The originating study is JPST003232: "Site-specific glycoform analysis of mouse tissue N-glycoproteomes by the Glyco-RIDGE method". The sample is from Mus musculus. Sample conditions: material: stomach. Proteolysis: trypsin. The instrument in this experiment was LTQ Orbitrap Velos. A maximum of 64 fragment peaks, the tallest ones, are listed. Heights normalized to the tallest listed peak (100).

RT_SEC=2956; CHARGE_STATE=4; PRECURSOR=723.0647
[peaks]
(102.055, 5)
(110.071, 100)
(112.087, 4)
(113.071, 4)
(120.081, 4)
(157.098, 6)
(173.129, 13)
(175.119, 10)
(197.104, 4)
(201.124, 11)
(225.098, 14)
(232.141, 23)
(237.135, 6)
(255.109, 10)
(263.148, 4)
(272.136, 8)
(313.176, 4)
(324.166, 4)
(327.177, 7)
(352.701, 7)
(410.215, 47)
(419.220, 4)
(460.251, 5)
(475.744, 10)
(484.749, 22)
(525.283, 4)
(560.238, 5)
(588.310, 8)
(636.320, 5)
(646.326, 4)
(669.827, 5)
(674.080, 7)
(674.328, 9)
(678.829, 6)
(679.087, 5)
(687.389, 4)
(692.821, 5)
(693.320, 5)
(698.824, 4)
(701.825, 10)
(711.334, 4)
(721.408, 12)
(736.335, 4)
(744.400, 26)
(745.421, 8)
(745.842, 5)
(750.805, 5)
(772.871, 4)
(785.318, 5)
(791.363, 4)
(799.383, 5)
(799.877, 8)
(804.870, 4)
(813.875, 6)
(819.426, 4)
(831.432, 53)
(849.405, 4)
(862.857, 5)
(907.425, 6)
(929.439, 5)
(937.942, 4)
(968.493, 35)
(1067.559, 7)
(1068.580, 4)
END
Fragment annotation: 102.06 is imm E | 110.07 is imm H | 112.09 is imm R-NH3 | 157.10 is internal GV | 175.12 is y1 | 197.10 is internal SH-CO | 225.10 is internal SH | 232.14 is y2 | 237.14 is internal HV | 255.11 is b2-NH3 | 263.15 is b4++ | 272.14 is b2 | 324.17 is internal SHV | 327.18 is b5++ | 410.22 is b7-H3PO4++ | 460.25 is y4 | 475.74 is y9-H2O++ | 484.75 is y9++ | 588.31 is y5 | 636.32 is b5-NH3 | 646.33 is y12++ | 744.40 is y7 | 819.43 is b7-H3PO4 | 831.43 is y8 | 862.86 is b15-H3PO4++ | 937.94 is y18-H3PO4++ | 968.49 is y9 | 1067.56 is y10
Best hit: DRPRQPS[Phospho]PSQS[Phospho]SDSHVHSGVQVEGR
Assignment confidence: 35%
Also possible: DRPRQPS[Phospho]PS[Phospho]QSSDSHVHSGVQVEGR (prob. 30%); DRPRQPS[Phospho]PSQSS[Phospho]DSHVHSGVQVEGR (prob. 25%)
These differ only in where the modification sits.
Source protein: Truncated profilaggrin/filaggrin flaky tail mutant form (Flg, C1KG51) | Protein's organism: Mus musculus | Measured neutral mass: 2888.230 Da